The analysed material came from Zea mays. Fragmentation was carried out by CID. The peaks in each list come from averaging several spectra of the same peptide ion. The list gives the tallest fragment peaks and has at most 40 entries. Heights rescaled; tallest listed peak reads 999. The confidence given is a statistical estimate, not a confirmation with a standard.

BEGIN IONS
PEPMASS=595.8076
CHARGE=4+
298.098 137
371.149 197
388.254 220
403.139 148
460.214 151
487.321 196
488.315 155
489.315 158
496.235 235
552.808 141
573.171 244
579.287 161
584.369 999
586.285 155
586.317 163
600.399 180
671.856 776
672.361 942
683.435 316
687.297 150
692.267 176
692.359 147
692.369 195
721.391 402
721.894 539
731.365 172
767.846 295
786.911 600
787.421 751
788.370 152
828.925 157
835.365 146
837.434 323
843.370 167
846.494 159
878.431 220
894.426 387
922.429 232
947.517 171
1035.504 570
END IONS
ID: IHFHWSNIPTGDEYVPVAAVK
Match confidence: 90%
PTMs: none | Backbone bonds with an ion: 8 of 20
Ion assignments: PTGD internal (371.149), y4 (388.254), TGDE internal (403.139), y5 (487.321), y6 (584.369), y7 (683.435), b13++ (767.846), y15++ (786.911), y15++ 13C (787.421), y8 (846.494), a7 (894.426), b7 (922.429), b8 (1035.504)